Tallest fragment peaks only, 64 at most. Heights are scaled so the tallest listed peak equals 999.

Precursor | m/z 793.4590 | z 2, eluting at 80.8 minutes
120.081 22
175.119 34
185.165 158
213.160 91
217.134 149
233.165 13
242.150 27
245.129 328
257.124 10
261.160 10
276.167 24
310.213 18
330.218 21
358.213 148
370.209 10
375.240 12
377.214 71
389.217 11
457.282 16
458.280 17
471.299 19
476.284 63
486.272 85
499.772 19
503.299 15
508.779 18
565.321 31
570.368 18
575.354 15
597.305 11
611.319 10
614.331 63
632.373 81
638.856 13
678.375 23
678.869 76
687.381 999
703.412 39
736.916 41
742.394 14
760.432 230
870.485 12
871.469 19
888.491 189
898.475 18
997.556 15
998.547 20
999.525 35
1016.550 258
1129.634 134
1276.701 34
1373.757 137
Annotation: 175.12 (y1 +R), 276.17 (y2 +T), 377.21 (y3 +T), 476.28 (y4 +V), 575.35 (y5 +V), 632.37 (y6 +G), 703.41 (y7 +A), 760.43 (y8 +G), 888.49 (y9 +Q), 1016.55 (y10 +Q), 508.78 (y10^2), 1129.63 (y11 +I), 565.32 (y11^2), 1276.70 (y12 +F), 638.86 (y12^2), 1373.76 (y13 +P), 687.38 (y13^2), 736.92 (y14^2 +V), 213.16 (b2 +IV), 310.21 (b3 +P), 457.28 (b4 +F), 570.37 (b5 +I), 870.49 (y9-H2O), 871.47 (y9-NH3), 998.55 (y10-H2O), 999.53 (y10-NH3), 499.77 (y10-H2O^2), 678.38 (y13-H2O^2), 678.87 (y13-NH3^2), 185.17 (a2), 217.13 (int. PF-CO), 233.17 (int. FI-CO), 242.15 (int. IQ), 245.13 (int. PF), 257.12 (int. QQ), 261.16 (int. FI), 358.21 (int. PFI), 370.21 (int. IQQ), 389.22 (int. FIQ), 486.27 (int. PFIQ), 614.33 (int. PFIQQ), 120.08 (Imm-F)
Best candidate: IVPFIQQGAGVVTTR
Assignment confidence: 0.99
Alternatives: n/a
Mods: none
Molecular formula: C72H120N20O20
Calculated mass: 1584.8988 Da
Mass error: +2.9 ppm
Matched intensity: 96%
Order taken from the database: none

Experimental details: Species listed for the study: Caenorhabditis briggsae and Pristionchus pacificus. Conditions of this sample: material: whole animals (gravid adults); genotype: wild type; treatment: IgG control (rabbit IgG); time: adult; extract: immunoprecipitation. Protease for the digest: trypsin. Tandem mass spectra were obtained on Q Exactive Plus by means of HCD fragmentation.